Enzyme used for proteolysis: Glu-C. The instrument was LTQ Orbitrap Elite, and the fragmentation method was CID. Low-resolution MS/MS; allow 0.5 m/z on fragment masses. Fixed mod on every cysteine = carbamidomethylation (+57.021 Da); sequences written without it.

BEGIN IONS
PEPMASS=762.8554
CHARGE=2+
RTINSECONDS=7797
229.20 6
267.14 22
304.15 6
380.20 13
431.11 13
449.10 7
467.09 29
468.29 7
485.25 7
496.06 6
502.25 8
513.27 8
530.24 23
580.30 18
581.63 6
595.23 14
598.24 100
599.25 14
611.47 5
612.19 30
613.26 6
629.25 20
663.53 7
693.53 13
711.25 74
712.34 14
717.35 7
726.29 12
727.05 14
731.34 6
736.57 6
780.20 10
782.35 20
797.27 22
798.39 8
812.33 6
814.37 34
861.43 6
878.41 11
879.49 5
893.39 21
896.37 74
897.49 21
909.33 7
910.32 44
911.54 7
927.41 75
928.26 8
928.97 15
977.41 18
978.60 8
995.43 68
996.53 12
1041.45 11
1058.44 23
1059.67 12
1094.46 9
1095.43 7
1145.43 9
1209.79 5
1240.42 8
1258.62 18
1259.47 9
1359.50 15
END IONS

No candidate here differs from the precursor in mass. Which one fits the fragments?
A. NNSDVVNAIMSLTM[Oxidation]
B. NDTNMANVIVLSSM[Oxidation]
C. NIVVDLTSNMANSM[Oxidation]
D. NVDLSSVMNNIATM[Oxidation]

Answer A: NNSDVVNAIMSLTM[Oxidation].

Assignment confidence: almost certain, 99%
Explained peaks: y5 (598.24) | b9 (927.41) | y6 (711.25) | y8 (896.37) | y9 (995.43) | b9-NH3 (910.32) | b8 (814.37) | b6-NH3 (612.19) | y4 (467.09) | b5 (530.24) | b10 (1058.44) | y2 (267.14) | b8-NH3 (797.27) | y8 M+1 (897.49) | b6 (629.25) | y7 (782.35) | y5-H2O (580.30) | y9-H2O (977.41) | b12 (1258.62) | b13 (1359.50) | y5 M+1 (599.25) | y6 M+1 (712.34) | y3 (380.20) | b4 (431.11) | y9 M+1 (996.53) | b7-NH3 (726.29) | y8-H2O (878.41) | b10-NH3 (1041.45) | b12 M+1 (1259.47) | y10 (1094.46) | b11 (1145.43) | b9 M+1 (928.26) | b8-NH3 M+1 (798.39) | y9-H2O M+1 (978.60) | a5 (502.25) | b12-H2O (1240.42) | b5-NH3 (513.27) | y4-H2O (449.10) | b9-H2O (909.33) | y10 M+1 (1095.43) | b6-NH3 M+1 (613.26) | b2 (229.20) | y8-H2O M+1 (879.49)